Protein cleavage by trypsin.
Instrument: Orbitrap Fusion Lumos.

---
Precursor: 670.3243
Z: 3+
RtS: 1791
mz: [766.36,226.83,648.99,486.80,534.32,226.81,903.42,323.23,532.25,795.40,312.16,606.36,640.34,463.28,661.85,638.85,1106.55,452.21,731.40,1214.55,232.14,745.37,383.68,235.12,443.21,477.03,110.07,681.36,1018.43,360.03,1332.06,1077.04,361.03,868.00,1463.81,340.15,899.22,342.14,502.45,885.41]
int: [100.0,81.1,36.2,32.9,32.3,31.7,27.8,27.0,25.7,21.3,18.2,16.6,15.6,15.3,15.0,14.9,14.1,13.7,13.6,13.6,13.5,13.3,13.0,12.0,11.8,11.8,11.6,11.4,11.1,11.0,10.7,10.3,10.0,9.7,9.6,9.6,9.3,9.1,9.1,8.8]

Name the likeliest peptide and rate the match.
[+304.2071]-GTAM[+15.9949]NPVDHPHGGGEGR
How sure: secure, 99%

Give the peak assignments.
766.36 [y8]; 648.99 [precursor-CH4SO³⁺]; 534.32 [b3]; 903.42 [y9]; 532.25 [y6]; 795.40 [b5]; 312.16 [int(PVD)]; 463.28 [b2]; 1106.55 [b8]; 452.21 [y9²⁺]; 731.40 [b5-CH4SO]; 1214.55 [y12]; 232.14 [y2]; 383.68 [y8²⁺]; 235.12 [int(HP)]; 443.21 [y9-H2O²⁺]; 110.07 [imm(H)]; 681.36 [b4]; 1018.43 [y10]; 885.41 [y9-H2O]

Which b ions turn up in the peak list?
b2, b3, b4, b5 and b8.